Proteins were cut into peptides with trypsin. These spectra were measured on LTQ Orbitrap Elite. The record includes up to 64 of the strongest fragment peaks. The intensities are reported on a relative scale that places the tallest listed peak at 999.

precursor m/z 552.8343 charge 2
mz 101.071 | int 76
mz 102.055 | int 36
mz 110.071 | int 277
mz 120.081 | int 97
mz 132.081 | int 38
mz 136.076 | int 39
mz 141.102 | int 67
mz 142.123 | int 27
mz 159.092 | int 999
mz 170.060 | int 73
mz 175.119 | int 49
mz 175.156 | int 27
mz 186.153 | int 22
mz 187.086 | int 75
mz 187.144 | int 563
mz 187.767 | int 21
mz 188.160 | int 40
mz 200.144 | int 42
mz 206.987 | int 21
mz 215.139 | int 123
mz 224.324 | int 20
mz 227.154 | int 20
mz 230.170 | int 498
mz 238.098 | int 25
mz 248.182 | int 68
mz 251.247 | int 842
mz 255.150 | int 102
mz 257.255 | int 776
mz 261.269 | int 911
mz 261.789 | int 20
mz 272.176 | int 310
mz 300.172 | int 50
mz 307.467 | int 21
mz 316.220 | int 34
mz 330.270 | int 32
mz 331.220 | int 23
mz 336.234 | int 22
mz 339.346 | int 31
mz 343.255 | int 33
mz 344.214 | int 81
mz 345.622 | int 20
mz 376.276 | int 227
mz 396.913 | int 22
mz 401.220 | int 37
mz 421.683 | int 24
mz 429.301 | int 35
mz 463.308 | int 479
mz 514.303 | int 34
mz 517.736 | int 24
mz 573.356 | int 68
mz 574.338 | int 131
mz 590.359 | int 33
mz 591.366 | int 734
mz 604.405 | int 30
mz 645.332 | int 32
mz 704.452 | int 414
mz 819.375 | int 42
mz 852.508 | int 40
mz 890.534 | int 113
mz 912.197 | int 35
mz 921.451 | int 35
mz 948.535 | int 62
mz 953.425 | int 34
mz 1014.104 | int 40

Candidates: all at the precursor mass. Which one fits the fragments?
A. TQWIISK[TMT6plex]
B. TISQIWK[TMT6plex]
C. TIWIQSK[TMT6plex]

Answer C: TIWIQSK[TMT6plex]. Matches (b and y ions) = 2 for A, 3 for B and 8 for C.

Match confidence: firm
Matched peaks:
101.071 immonium Q
159.092 immonium W
187.144 a2
215.139 b2
230.170 tag ion
272.176 internal IW-CO
300.172 internal IW
344.214 y4-NH3++
376.276 y1
401.220 b3
463.308 y2
514.303 b4
573.356 y3-H2O
574.338 y3-NH3
591.366 y3
704.452 y4
890.534 y5